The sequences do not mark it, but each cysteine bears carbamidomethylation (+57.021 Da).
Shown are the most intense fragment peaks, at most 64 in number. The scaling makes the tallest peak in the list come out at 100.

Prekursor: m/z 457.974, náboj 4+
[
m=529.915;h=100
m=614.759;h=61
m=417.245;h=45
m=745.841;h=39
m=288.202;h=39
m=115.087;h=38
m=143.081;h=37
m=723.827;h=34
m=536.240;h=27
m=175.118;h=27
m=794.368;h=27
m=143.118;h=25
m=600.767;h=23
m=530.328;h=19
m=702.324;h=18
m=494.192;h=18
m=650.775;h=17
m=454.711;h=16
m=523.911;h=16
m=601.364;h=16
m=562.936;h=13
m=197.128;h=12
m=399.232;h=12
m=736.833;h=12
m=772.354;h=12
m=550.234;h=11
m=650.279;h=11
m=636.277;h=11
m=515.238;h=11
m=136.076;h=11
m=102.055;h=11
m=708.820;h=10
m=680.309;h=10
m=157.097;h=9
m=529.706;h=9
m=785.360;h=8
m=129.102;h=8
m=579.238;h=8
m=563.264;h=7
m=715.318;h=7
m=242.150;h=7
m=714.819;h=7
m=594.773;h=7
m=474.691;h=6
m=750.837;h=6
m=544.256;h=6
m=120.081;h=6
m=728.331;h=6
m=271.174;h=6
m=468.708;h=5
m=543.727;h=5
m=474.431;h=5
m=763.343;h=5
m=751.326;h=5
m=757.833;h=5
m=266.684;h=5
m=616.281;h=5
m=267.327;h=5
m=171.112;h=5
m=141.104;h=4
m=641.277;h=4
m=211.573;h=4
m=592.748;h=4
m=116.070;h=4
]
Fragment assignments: y1 (175.118), y2 (288.202), y3 (417.245), y4 (530.328), y5 (601.364), y9(2+) (544.256), y13(2+) (702.324), y14(2+) (745.841), y15(2+) (794.368), b2 (143.081), b3 (242.150), y2-NH3 (271.174), y3-H2O (399.232), y6-NH3 (751.326), y14-H2O(2+) (736.833), y15-H2O(2+) (785.360), a2 (115.087), imm. E (102.055), imm. Y (136.076)
Top candidate: AAVPSGASTGVYEALELR, carrying a calcium ion in place of two protons (+37.947 Da) at an undetermined site [0.90]
From protein: phosphopyruvate hydratase (AXG93_1783s1050, A0A176VF03)
Position in protein: 214-231
Species: Marchantia polymorpha
Precursor neutral mass: 1827.867 Da

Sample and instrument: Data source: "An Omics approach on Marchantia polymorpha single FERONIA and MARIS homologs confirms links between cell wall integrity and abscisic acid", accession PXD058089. Sampled organism(s): Marchantia polymorpha. Experimental condition: run type: fraction series; material: thallus with rhizoids; pooled conditions: Tak-1, Tak-2, Mpfer-1, Mpmri-1; extract: strong cation exchange fractionation; fraction: SCX fraction 6. Digested with trypsin. MS/MS on Q Exactive Plus, fragmentation by HCD.